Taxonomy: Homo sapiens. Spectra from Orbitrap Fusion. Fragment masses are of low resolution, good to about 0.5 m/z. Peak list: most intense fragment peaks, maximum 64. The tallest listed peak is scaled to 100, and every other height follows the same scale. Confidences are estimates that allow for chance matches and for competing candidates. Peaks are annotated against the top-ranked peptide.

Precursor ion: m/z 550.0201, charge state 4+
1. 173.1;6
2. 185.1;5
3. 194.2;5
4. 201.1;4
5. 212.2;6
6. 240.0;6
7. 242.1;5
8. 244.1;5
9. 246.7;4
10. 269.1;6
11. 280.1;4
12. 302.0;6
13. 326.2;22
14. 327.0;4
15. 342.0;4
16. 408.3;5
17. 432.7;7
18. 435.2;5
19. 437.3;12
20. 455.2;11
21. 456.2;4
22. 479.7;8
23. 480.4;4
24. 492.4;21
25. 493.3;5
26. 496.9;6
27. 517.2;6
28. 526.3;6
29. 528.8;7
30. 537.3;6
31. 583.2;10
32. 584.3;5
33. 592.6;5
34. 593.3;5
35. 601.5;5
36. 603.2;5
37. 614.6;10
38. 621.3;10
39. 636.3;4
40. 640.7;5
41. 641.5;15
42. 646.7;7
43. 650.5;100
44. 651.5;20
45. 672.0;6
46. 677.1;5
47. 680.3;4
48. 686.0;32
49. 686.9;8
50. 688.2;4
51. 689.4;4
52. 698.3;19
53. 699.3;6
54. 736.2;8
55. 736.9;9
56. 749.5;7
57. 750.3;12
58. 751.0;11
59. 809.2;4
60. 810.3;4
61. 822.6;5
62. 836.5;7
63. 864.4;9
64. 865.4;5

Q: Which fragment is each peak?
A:
194.2	y2-H2O
212.2	y2
269.1	y3
280.1	b2
326.2	y4
408.3	b3
437.3	y5-H2O
455.2	y5
456.2	y5 iso1
526.3	y6
583.2	y7
584.3	y7 iso1
641.5	b10-H2O(2+)
650.5	b10(2+)
680.3	y8-H2O
686.0	b11(2+)
698.3	y8
699.3	y8 iso1
750.3	b12(2+)
836.5	b14(2+)

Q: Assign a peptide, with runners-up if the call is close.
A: R(+10)LQQQQR(+10)PEDAEDGAEGGGK(+8)
Estimated probability: 0.99
Runners-up: none

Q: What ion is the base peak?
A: The ion at m/z 650.5 is b10(2+), corresponding to the first 10 residues (RLQQQQRPED), charge 2+.

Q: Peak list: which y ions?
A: y2, y3, y4, y5, y6, y7 and y8.

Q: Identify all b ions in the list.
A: b2, b3, b10, b11, b12 and b14.